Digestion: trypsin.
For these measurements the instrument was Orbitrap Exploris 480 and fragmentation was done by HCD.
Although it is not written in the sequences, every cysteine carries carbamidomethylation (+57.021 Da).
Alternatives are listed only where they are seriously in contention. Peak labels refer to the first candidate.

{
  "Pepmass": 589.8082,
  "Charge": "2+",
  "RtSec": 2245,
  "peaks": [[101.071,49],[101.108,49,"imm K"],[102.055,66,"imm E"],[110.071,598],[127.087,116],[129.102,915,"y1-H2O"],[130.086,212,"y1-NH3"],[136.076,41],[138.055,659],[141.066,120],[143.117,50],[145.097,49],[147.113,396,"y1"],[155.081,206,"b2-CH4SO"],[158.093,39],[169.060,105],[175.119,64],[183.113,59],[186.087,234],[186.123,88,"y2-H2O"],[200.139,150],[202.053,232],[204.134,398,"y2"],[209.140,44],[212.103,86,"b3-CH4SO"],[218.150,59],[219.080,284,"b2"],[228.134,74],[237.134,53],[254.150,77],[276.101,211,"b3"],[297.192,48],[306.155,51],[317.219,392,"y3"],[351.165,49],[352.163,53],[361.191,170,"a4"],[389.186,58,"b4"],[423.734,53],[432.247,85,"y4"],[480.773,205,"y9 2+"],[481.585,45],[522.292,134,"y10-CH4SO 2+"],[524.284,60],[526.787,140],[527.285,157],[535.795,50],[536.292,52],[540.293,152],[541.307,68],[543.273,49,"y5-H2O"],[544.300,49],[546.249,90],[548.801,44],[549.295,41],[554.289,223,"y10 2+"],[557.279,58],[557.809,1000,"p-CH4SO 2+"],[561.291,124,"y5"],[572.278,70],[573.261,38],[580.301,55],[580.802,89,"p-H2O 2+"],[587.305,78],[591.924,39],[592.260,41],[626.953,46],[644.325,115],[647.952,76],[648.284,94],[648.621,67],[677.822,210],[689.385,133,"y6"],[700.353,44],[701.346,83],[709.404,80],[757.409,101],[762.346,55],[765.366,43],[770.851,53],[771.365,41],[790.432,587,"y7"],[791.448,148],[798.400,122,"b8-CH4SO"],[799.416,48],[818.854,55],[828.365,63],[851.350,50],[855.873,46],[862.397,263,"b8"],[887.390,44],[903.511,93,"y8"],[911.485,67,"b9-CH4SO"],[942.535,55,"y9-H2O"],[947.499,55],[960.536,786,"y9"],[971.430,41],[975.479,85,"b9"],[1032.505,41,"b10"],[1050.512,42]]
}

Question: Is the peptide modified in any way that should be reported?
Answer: Yes. Mods: oxidation on M2.

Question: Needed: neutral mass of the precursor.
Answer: Multiplying (m/z − 1.00728) by 2 gives a neutral mass of 1177.602 Da.

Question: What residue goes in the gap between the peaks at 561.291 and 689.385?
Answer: The match is lysine (K): gap 128.094, residue mass 128.095.

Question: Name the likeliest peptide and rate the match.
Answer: AM(+15.99)GITKEDIGK
ID confidence: 0.99

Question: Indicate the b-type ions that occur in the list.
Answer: b2, b3, b4, b8, b9 and b10.

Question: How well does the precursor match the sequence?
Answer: The deviation from the calculated m/z of 589.8079 is +0.5 ppm.

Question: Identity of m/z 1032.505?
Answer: What appears at m/z 1032.505 is b10, namely the first 10 residues (AMGITKEDIG), charge 1+.

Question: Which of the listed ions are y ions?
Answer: y1, y2, y3, y4, y5, y6, y7, y8, y9 and y10.